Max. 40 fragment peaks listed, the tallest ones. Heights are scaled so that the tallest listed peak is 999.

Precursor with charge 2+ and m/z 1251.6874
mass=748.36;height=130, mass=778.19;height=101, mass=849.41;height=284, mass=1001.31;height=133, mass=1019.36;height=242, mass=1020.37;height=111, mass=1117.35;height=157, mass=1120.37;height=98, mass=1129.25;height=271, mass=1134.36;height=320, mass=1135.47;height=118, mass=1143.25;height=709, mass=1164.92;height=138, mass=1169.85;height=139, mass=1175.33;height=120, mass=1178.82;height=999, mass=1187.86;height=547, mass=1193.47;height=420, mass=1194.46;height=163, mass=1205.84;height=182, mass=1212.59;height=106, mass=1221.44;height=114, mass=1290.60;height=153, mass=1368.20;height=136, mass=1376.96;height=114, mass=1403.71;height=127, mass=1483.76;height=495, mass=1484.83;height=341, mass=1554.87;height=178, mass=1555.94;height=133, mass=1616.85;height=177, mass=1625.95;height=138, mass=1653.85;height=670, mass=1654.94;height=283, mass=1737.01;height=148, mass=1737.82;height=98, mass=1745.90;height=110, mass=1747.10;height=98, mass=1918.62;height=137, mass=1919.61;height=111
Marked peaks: 748.36 y6; 849.41 y7; 1019.36 y9; 1020.37 y9 isotope; 1117.35 y10-NH3 or y19++; 1134.36 y10; 1135.47 y10 isotope; 1143.25 b20++; 1178.82 b21++; 1212.59 b11; 1290.60 y11; 1403.71 y12; 1483.76 b13; 1484.83 b13 isotope; 1554.87 b14; 1555.94 b14 isotope; 1616.85 y14; 1625.95 a15; 1653.85 b15; 1654.94 b15 isotope; 1737.01 b16-H2O; 1737.82 b16-H2O isotope; 1745.90 y15
Top hit: GVLKVFLENVIRDAVTYTEHAK
P(correct): 0.99
Modifications: none; Molecular formula: C114H184N30O33; Explained intensity: 67%; Backbone bonds with an ion: 11 of 21; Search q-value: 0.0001; From protein: Histone H4 (H4C1, P62805); Position in protein: 57-78; Species: Homo sapiens

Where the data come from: The material is from Homo sapiens. Recorded for this sample: material: cancer cells. Proteolysis: trypsin. The instrument in this experiment was LTQ Orbitrap Velos; ions were fragmented by CID. Low-resolution MS/MS; allow 0.5 m/z on fragment masses.